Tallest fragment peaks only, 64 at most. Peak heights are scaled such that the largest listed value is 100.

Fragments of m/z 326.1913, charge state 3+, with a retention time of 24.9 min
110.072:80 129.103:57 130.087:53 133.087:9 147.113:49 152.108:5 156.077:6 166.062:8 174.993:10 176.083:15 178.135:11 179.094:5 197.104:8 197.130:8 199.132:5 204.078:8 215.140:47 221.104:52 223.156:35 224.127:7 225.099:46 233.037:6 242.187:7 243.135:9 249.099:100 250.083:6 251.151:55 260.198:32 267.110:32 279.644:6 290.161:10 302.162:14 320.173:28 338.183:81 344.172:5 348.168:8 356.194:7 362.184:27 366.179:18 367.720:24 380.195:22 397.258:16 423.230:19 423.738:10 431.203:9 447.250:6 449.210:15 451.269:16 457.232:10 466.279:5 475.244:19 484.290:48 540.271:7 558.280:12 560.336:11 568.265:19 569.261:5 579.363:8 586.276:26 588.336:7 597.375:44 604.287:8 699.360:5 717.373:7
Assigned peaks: 147.113 = y(1), 260.198 = y(2), 397.258 = y(3), 199.132 = y(3)++, 484.290 = y(4), 597.375 = y(5), 367.720 = y(6)++, 243.135 = b(2), 380.195 = b(3), 717.373 = b(6), 129.103 = y(1)-H2O, 130.087 = y(1)-NH3, 242.187 = y(2)-H2O, 466.279 = y(4)-H2O, 579.363 = y(5)-H2O, 362.184 = b(3)-H2O, 699.360 = b(6)-H2O, 215.140 = a(2), 320.173 = int HLS-H2O, 338.183 = int HLS, 451.269 = int LSHI, 475.244 = int HLSH, 110.072 = immonium H
Best match: LEHLSHIK (confident)
PTMs: none | Mass error: +1.9 ppm | Share of listed intensity explained: 51% | Bond coverage: 6 of 7 | Organism: Homo sapiens

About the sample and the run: The sample material stems from Homo sapiens. Ion dissociation was performed by HCD.